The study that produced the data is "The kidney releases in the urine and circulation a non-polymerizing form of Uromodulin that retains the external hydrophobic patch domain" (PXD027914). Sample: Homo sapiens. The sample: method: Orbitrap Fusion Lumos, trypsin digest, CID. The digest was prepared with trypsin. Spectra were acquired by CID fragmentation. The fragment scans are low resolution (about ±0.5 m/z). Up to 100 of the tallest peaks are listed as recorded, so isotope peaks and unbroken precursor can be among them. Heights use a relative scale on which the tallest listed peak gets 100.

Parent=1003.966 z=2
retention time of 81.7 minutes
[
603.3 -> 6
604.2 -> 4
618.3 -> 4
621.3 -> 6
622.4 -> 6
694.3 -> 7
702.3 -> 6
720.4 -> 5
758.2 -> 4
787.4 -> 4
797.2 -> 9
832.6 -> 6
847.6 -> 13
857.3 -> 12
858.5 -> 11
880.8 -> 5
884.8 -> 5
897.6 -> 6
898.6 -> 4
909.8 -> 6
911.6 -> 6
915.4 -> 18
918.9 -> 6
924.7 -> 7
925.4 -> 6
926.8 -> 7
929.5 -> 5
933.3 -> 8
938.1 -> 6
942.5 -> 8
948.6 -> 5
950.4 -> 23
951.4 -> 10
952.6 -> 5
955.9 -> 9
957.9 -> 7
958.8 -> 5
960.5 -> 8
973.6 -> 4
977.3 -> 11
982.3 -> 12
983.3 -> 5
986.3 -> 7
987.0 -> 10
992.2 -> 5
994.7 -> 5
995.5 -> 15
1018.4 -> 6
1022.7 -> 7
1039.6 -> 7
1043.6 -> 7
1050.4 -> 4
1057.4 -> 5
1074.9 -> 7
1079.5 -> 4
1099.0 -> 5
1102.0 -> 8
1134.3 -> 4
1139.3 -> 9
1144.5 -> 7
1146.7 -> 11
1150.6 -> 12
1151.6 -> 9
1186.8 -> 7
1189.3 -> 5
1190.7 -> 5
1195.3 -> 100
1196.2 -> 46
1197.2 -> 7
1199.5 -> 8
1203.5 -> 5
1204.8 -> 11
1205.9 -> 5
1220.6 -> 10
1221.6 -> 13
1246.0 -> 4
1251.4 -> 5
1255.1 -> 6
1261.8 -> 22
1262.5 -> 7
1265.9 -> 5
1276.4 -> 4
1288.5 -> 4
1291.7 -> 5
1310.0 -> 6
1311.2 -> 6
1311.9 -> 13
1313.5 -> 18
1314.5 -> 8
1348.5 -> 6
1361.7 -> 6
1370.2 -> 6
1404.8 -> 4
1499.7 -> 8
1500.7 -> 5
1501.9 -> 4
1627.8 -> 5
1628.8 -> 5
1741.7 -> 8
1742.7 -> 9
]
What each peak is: y5 at 618.3, y7 at 847.6, y8 at 950.4, y10 at 1150.6, y11 at 1313.5, y12 at 1499.7, y13 at 1627.8, y14 at 1741.7, b5 at 694.3, b6 at 857.3, b8 at 1057.4, b10 at 1288.5, y6-NH3 at 702.3, y8-NH3 at 933.3, y8+i at 951.4, y10+i at 1151.6, y11+i at 1314.5, y12+i at 1500.7, y13+i at 1628.8, y14+i at 1742.7
Match: HQNQWYTVCQTGWSLR
Certainty: highly likely, 90%
Elemental formula: C89H127N27O25S
Monoisotopic mass: 2005.9217 Da
Matched intensity: 21%
Cleavages seen: 9 of 15
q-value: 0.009
Protein: CD5 antigen-like (CD5L, O43866)
Location: 155-170
Species: Homo sapiens
Neutral mass: 2005.917 Da